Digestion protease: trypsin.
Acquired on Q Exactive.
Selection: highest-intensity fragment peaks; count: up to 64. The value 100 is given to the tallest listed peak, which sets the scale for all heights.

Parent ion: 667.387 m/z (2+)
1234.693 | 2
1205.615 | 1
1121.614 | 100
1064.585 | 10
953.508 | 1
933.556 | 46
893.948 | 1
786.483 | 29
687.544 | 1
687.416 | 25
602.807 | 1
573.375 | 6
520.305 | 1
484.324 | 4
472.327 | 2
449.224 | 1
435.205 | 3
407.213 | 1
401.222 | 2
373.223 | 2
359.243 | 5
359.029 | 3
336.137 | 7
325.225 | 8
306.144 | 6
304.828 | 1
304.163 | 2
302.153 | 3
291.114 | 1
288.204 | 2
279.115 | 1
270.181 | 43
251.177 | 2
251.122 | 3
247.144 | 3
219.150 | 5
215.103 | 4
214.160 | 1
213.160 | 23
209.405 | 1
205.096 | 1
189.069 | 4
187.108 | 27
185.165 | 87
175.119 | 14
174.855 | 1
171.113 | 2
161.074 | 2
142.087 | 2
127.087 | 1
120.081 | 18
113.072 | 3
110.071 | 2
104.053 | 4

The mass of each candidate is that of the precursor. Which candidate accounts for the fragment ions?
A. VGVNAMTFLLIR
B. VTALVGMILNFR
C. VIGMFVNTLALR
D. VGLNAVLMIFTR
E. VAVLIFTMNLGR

Candidate C, VIGMFVNTLALR. b and y ions matched in the spectrum: 3 for A, 2 for B, 14 for C, 4 for D and 5 for E.

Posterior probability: 0.95
Could also be: VLGMFVNTLALR 0.05
Peak assignments for the first candidate: {"y10": 1121.614, "a2": 185.165, "y8": 933.556, "b3": 270.181, "y7": 786.483, "y6": 687.416, "b2": 213.160, "imm(F)": 120.081, "y1": 175.119, "y9": 1064.585, "int(GMF)": 336.137, "y5": 573.375, "y3": 359.243, "int(FV-CO)": 219.150, "imm(M)": 104.053, "int(GM)": 189.069, "int(FV)": 247.144, "int(IGM)": 302.153, "int(MF-CO)": 251.122, "int(GMFV)": 435.205, "y2": 288.204, "int(GM-CO)": 161.074, "y4": 472.327, "int(IG)": 171.113, "b4": 401.222, "y11": 1234.693, "int(IGMF)": 449.224, "int(MF)": 279.115}